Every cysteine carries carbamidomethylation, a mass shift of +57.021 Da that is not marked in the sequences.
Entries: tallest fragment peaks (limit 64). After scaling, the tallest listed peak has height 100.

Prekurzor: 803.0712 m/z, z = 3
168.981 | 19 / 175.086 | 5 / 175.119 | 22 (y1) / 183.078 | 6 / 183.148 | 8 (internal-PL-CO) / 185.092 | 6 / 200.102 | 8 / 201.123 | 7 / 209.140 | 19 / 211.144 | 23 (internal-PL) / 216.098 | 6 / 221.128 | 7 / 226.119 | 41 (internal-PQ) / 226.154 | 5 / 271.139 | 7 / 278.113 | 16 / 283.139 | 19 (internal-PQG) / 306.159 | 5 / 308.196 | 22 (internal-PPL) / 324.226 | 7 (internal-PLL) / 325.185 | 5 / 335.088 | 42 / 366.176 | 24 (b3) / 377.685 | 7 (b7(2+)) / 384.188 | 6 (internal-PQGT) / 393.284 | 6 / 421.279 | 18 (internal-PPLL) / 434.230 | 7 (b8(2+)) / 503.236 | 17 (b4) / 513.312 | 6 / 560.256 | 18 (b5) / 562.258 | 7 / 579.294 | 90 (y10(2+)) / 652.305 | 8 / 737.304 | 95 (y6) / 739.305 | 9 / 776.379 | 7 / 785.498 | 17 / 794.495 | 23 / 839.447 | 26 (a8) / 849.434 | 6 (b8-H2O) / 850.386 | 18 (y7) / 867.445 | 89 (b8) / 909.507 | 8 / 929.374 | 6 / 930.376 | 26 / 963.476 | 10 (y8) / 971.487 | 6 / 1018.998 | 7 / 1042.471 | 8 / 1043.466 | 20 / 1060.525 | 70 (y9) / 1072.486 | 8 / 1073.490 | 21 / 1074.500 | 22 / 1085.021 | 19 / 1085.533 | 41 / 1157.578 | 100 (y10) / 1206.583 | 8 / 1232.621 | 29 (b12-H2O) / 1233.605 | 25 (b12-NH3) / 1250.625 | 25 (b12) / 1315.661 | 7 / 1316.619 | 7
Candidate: DHLHGPPLPQGTPPLLPMSCSR
Probability: 99%
Modifications: only the fixed ones
Chemical formula: C105H167N31O30S2
Monoisotopic mass: 2406.1937 Da
Precursor mass error: -0.8 ppm
Share of listed intensity explained: 64%
Bond coverage: 11 of 21
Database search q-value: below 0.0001
Residues the ladder does not order: D1-L3, P9-T12, P17-S21

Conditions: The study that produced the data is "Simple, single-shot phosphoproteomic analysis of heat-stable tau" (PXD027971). The study's record names Macaca mulatta and Rattus norvegicus. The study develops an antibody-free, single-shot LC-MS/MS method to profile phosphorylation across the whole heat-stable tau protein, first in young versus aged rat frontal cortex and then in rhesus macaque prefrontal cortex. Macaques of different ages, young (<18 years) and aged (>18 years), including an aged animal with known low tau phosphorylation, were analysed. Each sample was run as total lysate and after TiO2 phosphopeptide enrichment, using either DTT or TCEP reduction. Protein cleavage by trypsin. The spectra were recorded on Q Exactive.